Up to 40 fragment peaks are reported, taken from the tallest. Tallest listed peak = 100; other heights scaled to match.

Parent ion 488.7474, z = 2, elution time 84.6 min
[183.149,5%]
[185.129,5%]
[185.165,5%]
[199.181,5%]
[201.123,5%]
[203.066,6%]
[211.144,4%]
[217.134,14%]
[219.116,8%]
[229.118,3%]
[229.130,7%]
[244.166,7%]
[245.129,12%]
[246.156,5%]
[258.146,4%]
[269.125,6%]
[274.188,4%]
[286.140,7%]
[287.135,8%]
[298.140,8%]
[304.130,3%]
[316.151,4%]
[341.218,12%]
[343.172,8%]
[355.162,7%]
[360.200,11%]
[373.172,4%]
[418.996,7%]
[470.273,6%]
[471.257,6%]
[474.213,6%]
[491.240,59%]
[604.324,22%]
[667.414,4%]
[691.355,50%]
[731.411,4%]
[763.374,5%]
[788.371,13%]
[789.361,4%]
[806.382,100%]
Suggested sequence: GIDSIMNAR
Reliability: 0.99
Modifications: none | Elemental formula: C39H69N13O14S | Bonds covered: 6 of 8 | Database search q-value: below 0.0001 | Protein match: N-acetyltransferase domain-containing protein (CT0983, Q8KDR2) | Position in protein: 350-358
Explained peaks:
201.123 internal-SI
203.066 internal-DS
229.118 internal-ID
229.130 y2-NH3
246.156 y2
258.146 a3
286.140 b3
298.140 internal-IDS-H2O
316.151 internal-IDS
343.172 y3-NH3
355.162 b4-H2O
360.200 y3
373.172 b4
474.213 y4-NH3
491.240 y4
604.324 y5
691.355 y6
788.371 y7-H2O
789.361 y7-NH3
806.382 y7

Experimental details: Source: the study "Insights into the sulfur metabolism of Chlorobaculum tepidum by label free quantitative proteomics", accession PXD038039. Species: Chlorobaculum tepidum TLS. Recorded for this sample: material: whole cell lysate; time: 20 hours post incubation. Digestion enzyme: trypsin. Acquired with HCD fragmentation.